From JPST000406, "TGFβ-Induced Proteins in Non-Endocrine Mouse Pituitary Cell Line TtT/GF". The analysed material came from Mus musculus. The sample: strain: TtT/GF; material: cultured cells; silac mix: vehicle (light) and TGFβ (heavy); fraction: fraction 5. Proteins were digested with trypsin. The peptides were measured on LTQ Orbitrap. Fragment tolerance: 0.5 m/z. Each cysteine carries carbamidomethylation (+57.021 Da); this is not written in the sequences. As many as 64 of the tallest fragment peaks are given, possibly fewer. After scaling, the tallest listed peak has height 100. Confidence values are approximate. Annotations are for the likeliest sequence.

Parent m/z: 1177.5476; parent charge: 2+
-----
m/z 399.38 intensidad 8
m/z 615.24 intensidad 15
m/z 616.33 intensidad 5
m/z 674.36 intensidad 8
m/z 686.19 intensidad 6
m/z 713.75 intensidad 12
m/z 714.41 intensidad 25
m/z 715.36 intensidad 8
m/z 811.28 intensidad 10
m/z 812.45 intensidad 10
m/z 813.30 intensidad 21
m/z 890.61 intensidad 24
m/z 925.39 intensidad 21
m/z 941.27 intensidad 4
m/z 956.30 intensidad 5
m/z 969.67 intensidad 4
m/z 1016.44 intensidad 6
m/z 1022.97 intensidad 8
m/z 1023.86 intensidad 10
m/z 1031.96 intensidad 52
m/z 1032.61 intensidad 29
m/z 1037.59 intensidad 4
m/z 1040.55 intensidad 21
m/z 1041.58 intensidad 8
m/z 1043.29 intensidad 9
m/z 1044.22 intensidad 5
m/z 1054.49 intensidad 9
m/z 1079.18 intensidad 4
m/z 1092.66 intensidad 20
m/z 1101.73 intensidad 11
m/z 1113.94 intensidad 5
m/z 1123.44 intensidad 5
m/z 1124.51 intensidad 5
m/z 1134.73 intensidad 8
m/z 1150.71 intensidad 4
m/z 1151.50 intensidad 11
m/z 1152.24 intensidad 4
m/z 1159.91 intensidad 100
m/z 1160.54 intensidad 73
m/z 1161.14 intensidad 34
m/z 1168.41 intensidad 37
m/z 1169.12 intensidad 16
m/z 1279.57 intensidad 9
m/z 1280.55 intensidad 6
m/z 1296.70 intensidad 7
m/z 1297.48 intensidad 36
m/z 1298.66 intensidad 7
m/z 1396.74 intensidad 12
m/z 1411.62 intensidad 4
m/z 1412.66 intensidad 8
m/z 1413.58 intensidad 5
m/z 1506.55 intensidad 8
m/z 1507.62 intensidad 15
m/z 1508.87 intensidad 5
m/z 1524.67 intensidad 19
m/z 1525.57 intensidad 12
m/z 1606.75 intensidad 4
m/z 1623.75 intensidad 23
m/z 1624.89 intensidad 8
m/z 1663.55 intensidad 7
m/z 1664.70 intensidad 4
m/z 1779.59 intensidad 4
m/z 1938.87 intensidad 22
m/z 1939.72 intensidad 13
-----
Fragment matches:
m/z 399.38: y3
m/z 615.24: b5-NH3
m/z 616.33: b5-NH3 iso1
m/z 674.36: y5
m/z 714.41: b6-NH3
m/z 715.36: b6-NH3 iso1
m/z 811.28: y6
m/z 812.45: b7-H2O or y13++
m/z 813.30: b7-NH3
m/z 890.61: y15++
m/z 925.39: y7
m/z 1022.97: y17-H2O++
m/z 1031.96: y17++
m/z 1040.55: b9-NH3
m/z 1041.58: b9-NH3 iso1
m/z 1054.49: y8
m/z 1092.66: b18-H2O++
m/z 1101.73: b18++
m/z 1151.50: y9-NH3
m/z 1279.57: y10-H2O
m/z 1297.48: y10
m/z 1298.66: y10 iso1
m/z 1396.74: y11
m/z 1411.62: b12-H2O
m/z 1412.66: b12-NH3
m/z 1413.58: b12-NH3 iso1
m/z 1506.55: y12-H2O
m/z 1507.62: y12-NH3
m/z 1524.67: y12
m/z 1525.57: y12 iso1
m/z 1606.75: y13-NH3
m/z 1623.75: y13
m/z 1624.89: y13 iso1
m/z 1938.87: b16-NH3
m/z 1939.72: b16-NH3 iso1
Likeliest peptide: QYPWGVVQVENENHCDFVK(+6)
Probability correct: 99%
Other possibilities: -
Chemical formula: C99[13C]6H150N28O32S | Precursor mass error: -3.7 ppm | Explained intensity: 54% | Cleavages seen: 12 of 18 | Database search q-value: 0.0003 | Precursor neutral mass: 2353.081 Da | Order not fixed by the main ion series: Q1-Y2, P3-W4, G5-V6, E10-N11, C15-D16, F17-V18